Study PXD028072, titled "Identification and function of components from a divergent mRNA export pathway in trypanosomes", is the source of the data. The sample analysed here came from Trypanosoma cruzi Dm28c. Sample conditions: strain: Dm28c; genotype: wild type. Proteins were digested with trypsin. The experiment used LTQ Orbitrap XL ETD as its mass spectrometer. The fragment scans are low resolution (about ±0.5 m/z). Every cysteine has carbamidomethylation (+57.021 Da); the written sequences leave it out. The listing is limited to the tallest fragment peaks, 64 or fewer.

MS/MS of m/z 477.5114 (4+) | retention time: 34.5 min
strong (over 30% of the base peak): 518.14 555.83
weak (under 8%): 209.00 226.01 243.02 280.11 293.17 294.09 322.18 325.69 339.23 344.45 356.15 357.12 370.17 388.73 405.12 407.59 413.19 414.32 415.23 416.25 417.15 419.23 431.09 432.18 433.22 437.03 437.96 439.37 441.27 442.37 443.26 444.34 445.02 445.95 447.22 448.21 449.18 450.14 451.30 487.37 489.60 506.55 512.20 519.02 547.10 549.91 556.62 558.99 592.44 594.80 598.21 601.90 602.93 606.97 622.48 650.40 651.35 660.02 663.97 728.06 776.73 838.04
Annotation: 650.40 y_5, 606.97 y_10 2+, 663.97 y_11 2+ +N, 518.14 y_13 3+ +PQ, 555.83 y_14 3+ +L, 243.02 b_2 +NQ, 356.15 b_3 +L, 226.01 b_2-NH3, 357.12 b_3 isotope
First choice: NQLPQNPHNTIYAIKR, 99%
Chemical formula: C84H135N27O24 | Calculated monoisotopic mass: 1906.0173 Da | Precursor mass error: -0.4 ppm | Explained intensity: 63% | Bonds covered: 5 of 15 | Protein: Glucose-regulated protein 78 (TCDM_08367, V5BCB8) | Residues: 80-95